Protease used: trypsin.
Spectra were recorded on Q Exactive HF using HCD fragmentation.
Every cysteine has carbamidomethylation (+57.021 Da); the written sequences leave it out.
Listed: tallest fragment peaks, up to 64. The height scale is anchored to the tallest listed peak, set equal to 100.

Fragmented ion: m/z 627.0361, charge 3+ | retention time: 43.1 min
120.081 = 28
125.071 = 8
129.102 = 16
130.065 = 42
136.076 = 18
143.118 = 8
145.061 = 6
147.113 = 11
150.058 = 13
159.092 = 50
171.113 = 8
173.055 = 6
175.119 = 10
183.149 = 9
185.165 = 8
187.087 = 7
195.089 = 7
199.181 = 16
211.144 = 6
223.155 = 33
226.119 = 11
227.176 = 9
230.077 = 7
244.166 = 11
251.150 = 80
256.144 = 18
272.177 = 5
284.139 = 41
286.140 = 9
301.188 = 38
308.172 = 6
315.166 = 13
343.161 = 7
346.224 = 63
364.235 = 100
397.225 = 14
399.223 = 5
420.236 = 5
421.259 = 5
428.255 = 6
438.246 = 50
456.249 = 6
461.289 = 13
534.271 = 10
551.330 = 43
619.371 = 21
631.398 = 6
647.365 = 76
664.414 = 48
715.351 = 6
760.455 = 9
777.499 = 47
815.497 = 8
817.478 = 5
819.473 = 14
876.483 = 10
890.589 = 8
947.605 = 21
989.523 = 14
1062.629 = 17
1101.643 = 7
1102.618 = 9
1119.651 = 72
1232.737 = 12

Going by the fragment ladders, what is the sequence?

Precursor neutral mass is 1878.086 Da (m/z 627.0361, charge state 3+).

Reading the y ions from the C-terminus, with water plus a proton (19.018) as the start:
y1 147.113: +128.095 = K
y2 244.166: +97.053 = P
y3 301.188: +57.022 = G
y4 438.246: +137.058 = H
y5 551.330: +113.084 = L/I
y6 664.414: +113.084 = L/I
y7 777.499: +113.085 = L/I
y8 890.589: +113.090 = L/I
y9 947.605: +57.016 = G
y10 1062.629: +115.024 = maybe D
y11 1119.651: +57.022 = G
y12 1232.737: +113.086 = L/I
How far from the last y ion to MH+? 646.36 = residues not identified by this step

The b ions, taken from the N-terminus, build up from a proton (1.007):
b2 251.150: +250.143 = a gap consistent with H + L/I
b3 364.235: +113.085 = L/I
b4 461.289: +97.054 = P
b5 647.365: +186.076 = W
b6 760.455: +113.090 = L/I
b7 817.478: +57.023 = G
b9 989.523: +172.045 = a gap consistent with D + G

These singly charged ions give only part of the sequence: <250.143>LPWLG<115.024>GLLLLHGPK. Leu and Ile weigh the same, so both are written L.

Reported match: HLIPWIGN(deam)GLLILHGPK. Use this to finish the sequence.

HL accounts for the 250.143 gap (calc. 250.143).
N(deam) accounts for the 115.024 gap (calc. 115.027).
Whole peptide: calculated 1878.088 Da, measured 1878.086.

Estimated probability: 0.99
Identified fragments: 129.102 (y1-H2O); 143.118 (internal IG-CO); 145.061 (internal GN(deam)-CO); 147.113 (y1); 159.092 (imm W); 171.113 (internal IG); 173.055 (internal GN(deam)); 183.149 (internal IP-CO); 195.089 (internal HG); 199.181 (internal LI-CO); 211.144 (internal IP); 223.155 (a2); 227.176 (internal LI); 230.077 (internal GN(deam)G); 244.166 (y2); 251.150 (b2); 256.144 (internal PW-CO); 284.139 (internal PW); 286.140 (internal IGN(deam)); 301.188 (y3); 308.172 (internal LHG); 343.161 (internal IGN(deam)G); 346.224 (b3-H2O); 364.235 (b3); 397.225 (internal IPW); 399.223 (internal N(deam)GLL); 420.236 (y4-H2O); 421.259 (internal ILHG); 438.246 (y4); 461.289 (b4); 551.330 (y5); 619.371 (a5); 647.365 (b5); 664.414 (y6); 760.455 (b6); 777.499 (y7); 817.478 (b7); 890.589 (y8); 947.605 (y9); 989.523 (b9); 1062.629 (y10); 1119.651 (y11); 1232.737 (y12)